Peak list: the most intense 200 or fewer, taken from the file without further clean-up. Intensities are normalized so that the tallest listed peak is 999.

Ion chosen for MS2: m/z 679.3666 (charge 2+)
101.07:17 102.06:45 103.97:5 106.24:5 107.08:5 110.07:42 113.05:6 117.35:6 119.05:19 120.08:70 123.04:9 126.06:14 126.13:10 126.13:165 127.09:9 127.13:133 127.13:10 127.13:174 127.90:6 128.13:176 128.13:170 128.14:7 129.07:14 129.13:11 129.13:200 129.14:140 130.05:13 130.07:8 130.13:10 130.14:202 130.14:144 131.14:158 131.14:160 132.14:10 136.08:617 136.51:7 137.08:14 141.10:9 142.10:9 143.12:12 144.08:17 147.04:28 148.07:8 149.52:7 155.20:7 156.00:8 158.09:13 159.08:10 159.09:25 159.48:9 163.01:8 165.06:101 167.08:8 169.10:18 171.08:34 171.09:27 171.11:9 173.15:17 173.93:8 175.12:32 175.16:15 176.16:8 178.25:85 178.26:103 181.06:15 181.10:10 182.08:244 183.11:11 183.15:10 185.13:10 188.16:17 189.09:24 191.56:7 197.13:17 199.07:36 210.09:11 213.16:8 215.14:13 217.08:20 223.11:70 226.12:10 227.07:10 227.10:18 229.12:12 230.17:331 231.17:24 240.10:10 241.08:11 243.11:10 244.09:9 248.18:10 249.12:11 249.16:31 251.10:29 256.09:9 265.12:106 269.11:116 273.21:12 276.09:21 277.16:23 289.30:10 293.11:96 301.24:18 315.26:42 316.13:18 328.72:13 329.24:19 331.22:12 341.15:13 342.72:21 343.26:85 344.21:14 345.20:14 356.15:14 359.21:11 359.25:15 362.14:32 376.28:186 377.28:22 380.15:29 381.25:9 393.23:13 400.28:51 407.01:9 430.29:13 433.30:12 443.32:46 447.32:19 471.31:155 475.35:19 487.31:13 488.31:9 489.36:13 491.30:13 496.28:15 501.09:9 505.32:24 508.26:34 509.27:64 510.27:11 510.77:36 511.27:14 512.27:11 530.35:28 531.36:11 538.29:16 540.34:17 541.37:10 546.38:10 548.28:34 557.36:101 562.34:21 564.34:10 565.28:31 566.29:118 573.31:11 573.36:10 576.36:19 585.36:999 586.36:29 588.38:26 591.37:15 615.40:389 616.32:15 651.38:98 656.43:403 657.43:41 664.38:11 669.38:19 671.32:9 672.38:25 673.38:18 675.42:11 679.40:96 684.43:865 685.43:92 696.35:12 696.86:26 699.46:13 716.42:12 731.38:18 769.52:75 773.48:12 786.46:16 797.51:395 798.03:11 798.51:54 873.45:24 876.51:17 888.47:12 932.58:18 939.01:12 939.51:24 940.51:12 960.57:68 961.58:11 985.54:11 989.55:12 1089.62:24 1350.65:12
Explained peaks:
182.08,y1
269.11,y2
343.26,b1
400.28,b2
471.31,b3
585.36,b4
684.43,b5
797.51,b6
960.57,b7
1089.62,b8
251.10,y2-H2O
380.15,y3-H2O
315.26,a1
443.32,a3
557.36,a4
656.43,a5
769.52,a6
932.58,a7
101.07,int GA-CO
129.07,int GA
189.09,int ES-CO
199.07,int ES-H2O
213.16,int VI
217.08,int ES
243.11,int GAN
249.16,int IY-CO
265.12,int YE-CO
277.16,int IY
293.11,int YE
102.06,imm. E
136.08,imm. Y
230.17,intact tag
126.13,reporter
126.13,reporter
127.13,reporter
127.13,reporter
127.13,reporter
128.13,reporter
128.13,reporter
128.14,reporter
129.13,reporter
129.13,reporter
129.14,reporter
130.13,reporter
130.14,reporter
130.14,reporter
131.14,reporter
131.14,reporter
132.14,reporter iso1
137.08,imm. Y iso1
231.17,intact tag iso1
586.36,b4 iso1
657.43,a5 iso1
685.43,b5 iso1
798.51,b6 iso1
961.58,b7 iso1
Call: [TMT6plex]-LGANVIYESY - secure
Chemical formula: C60[13C]4H97N12[15N]O19
Error: +4.3 ppm
Backbone bonds with an ion: 9 of 9
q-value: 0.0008
Protein match: Ribonuclease J (rnj, B8FQY7)
Specificity: one end was not made by the enzyme
Residues whose order the peaks leave open: none

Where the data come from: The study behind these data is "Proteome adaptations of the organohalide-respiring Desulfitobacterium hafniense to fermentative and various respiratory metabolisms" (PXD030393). Taxon: Desulfitobacterium hafniense DCB-2. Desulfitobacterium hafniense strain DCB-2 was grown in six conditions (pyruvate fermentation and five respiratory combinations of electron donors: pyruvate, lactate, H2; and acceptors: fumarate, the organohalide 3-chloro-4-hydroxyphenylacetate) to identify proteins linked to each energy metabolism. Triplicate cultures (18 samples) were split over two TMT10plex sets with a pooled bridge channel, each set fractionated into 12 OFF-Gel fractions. The digestion used trypsin. Measured on Orbitrap Fusion Lumos (HCD).